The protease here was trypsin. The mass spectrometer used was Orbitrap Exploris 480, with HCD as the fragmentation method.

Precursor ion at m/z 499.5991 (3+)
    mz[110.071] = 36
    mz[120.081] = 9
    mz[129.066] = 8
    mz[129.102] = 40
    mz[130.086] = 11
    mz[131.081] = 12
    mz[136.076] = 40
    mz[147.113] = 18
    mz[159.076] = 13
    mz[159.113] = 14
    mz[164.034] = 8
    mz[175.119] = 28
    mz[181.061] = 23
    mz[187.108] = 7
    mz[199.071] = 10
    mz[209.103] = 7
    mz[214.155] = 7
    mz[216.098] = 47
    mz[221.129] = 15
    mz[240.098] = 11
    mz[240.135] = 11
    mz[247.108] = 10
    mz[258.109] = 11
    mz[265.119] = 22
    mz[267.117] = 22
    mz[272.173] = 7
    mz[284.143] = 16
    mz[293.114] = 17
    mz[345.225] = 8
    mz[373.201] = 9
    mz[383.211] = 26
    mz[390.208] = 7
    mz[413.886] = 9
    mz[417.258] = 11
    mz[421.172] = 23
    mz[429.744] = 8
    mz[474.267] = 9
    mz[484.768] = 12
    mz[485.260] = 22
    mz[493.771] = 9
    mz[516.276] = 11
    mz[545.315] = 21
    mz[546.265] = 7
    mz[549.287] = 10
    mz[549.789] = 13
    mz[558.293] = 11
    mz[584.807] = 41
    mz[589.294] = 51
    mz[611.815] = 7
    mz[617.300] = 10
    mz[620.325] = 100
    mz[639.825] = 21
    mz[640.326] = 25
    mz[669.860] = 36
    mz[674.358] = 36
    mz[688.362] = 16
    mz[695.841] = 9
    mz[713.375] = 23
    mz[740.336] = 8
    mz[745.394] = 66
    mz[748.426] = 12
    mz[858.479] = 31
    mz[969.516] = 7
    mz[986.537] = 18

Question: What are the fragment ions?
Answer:
ion	m/z
y1	175.119
y8(2+)	516.276
y9(2+)	584.807
y10(2+)	620.325
y10(3+)	413.886
y11(2+)	669.860
y12(2+)	713.375
b2	159.076
y10-17(2+)	611.815
b3-18	240.135
a2	131.081
H immonium	110.071

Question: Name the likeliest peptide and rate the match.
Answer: ASVAHRTEEEVLR
Reliability: 99%
Could also be: none close
Probably mixed in: SQYEQLAEQNRK, charge 3, m/z 498.58; its peaks: y1 147.113, b2 216.098, y3 417.258, y4 545.315, y5 674.358, y6 745.394, y7 858.479, y8 986.537